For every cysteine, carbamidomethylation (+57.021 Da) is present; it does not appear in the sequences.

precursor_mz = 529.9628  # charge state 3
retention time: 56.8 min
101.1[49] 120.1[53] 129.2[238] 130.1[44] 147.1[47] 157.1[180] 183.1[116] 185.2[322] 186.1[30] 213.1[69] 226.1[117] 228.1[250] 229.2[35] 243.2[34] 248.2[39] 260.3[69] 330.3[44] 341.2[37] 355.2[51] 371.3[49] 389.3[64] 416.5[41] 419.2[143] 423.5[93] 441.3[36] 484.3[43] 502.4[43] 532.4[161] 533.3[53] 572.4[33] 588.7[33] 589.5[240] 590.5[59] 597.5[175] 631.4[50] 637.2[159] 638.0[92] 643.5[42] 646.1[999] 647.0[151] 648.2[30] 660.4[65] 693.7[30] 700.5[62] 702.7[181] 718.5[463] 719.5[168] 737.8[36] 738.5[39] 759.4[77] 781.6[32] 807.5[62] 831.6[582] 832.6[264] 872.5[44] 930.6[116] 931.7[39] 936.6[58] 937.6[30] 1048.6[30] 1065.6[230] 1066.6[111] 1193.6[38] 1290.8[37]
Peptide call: LAIPKEEFQLGNTK
Match confidence: 99%
Other contenders: -
Theoretical neutral mass: 1586.8668 Da
Precursor error: -0.1 ppm
Intensity explained: 46%
Backbone bonds with an ion: 11 of 13
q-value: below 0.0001
Protein's organism: Toxoplasma gondii
Order taken from the database: L1-A2, G11-N12
Explained peaks: y1 (147.1); y2 (248.2); y4 (419.2); y5 (532.4); y6 (660.4); y7 (807.5); y8 (936.6); y9 (1065.6); y10 (1193.6); y10++ (597.5); y11 (1290.8); y11++ (646.1); y12++ (702.7); b2 (185.2); b7 (781.6); y1-H2O (129.2); y6-NH3 (643.5); a2 (157.1); y11-H2O++ or y11-NH3++ (637.2); F immonium (120.1); y8 isotope (937.6); y9 isotope (1066.6)

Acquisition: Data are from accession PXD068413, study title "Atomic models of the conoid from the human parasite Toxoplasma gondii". Sampled organism(s): Toxoplasma gondii. Cryo-EM structures of the Toxoplasma gondii conoid complexes were determined and conoid proteins identified. Proteomics of isolated conoid preparations (gel-separated, pooled sections) supported protein identification; a single run is deposited. The peptides come from proteins digested with trypsin. What were the spectra measured on? Orbitrap Eclipse. Fragments were measured at unit resolution, so match them within 0.5 m/z.